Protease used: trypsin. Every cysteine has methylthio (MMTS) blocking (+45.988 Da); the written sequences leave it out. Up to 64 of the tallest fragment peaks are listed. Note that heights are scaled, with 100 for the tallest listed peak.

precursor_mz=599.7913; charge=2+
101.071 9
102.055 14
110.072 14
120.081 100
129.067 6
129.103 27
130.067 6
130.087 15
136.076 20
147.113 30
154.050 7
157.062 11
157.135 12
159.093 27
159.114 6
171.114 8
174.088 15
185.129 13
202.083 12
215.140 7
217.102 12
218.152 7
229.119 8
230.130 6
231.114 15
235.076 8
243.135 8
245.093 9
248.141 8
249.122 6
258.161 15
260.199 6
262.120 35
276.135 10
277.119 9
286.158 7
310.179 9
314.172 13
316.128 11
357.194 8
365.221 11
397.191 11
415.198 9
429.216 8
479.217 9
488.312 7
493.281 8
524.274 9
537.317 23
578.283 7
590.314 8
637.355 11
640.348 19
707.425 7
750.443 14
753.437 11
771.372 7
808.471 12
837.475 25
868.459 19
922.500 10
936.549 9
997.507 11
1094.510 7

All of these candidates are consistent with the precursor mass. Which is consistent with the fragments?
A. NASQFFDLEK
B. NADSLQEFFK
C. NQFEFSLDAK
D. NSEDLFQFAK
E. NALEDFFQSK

Answer D: NSEDLFQFAK. In terms of matched b and y ions, the counts are 1 for A, 1 for B, 2 for C, 9 for D and 2 for E.

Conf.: very strong
Ion assignments:
147.113  y1
218.152  y2
365.221  y3
493.281  y4
640.348  y5
753.437  y6
868.459  y7
997.507  y8
202.083  b2
129.103  y1-H2O
130.087  y1-NH3
174.088  a2
101.071  immonium Q
102.055  immonium E
120.081  immonium F
Another precursor seems to contribute: FNVSYVEVIK, 2+, precursor 599.33. Ions: y2 260.199, b2 262.120, y4 488.312, y6 750.443, y7 837.475, y8 936.549